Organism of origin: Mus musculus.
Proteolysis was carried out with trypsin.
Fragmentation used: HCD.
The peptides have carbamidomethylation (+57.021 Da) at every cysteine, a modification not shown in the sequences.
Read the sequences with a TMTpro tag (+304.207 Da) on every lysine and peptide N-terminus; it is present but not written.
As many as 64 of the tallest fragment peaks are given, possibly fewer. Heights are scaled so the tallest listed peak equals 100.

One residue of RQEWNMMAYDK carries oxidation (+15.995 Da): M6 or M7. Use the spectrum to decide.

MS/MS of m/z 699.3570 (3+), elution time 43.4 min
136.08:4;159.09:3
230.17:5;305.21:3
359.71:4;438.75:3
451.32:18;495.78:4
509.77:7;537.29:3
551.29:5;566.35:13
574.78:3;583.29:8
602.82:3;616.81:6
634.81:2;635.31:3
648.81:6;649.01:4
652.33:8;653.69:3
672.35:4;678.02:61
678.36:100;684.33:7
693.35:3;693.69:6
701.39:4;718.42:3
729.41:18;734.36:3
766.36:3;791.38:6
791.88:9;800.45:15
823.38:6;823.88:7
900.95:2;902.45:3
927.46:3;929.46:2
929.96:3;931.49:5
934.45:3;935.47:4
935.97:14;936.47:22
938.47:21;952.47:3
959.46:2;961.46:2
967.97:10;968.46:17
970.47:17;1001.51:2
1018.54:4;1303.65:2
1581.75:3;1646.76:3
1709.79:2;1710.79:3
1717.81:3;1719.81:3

The signal assigned to b6^2+ at 583.29 and y5 at 931.49 is compatible with M6 and not with M7. M6 is the site: RQEWNM[Oxidation]MAYDK.

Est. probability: 0.99
Ion assignments: 678.36 precursor-64^3+ 13C; 678.02 precursor-64^3+; 729.41 y3; 451.32 y1; 800.45 y4; 566.35 y2; 583.29 b6^2+; 684.33 b8^2+; 509.77 b5^2+; 823.88 b10^2+ 13C; 693.69 precursor-17^3+; 823.38 b10^2+; 648.81 b7^2+; 931.49 y5; 136.08 imm(Y); 701.39 b3-17; 359.71 b3^2+; 1018.54 b5; 305.21 whole tag; 574.78 b6-17^2+; 1581.75 b10-64; 159.09 imm(W); 718.42 b3; 693.35 precursor-18^3+; 1303.65 b8-64; 1001.51 b5-17